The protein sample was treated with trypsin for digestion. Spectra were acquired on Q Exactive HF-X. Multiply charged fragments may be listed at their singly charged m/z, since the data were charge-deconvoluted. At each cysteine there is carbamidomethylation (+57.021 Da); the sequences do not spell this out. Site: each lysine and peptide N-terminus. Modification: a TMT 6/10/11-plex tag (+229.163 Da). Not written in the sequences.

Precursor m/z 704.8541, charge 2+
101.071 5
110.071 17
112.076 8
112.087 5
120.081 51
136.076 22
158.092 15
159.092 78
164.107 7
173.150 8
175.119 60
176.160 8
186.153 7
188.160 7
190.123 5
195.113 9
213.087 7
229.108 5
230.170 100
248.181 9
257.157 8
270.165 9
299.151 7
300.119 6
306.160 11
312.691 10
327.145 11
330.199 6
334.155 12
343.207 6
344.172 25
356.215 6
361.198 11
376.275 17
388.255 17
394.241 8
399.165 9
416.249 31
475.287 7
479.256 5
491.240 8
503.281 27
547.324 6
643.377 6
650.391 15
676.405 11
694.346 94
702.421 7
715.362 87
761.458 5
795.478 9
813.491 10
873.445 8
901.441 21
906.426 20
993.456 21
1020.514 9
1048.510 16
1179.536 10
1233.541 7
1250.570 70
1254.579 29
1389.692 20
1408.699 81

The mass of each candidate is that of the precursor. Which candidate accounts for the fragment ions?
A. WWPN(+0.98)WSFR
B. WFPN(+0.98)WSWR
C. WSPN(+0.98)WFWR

WSPN(+0.98)WFWR, candidate C.

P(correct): 0.99
Fragment ions: 175.119 y1, 361.198 y2, 694.346 y4, 906.426 y6, 993.456 y7, 416.249 b1, 503.281 b2, 715.362 b4, 901.441 b5, 1048.510 b6, 158.092 y1-NH3, 344.172 y2-NH3, 491.240 y3-NH3, 388.255 a1, 475.287 a2, 873.445 a5, 1020.514 a6, 1408.699 p, 213.087 int. PN(+0.98), 300.119 int. SPN(+0.98), 306.160 int. WF-CO, 334.155 int. WF, 399.165 int. PN(+0.98)W, 112.087 Imm-R-NH3, 120.081 Imm-F, 159.092 Imm-W, 230.170 tag ion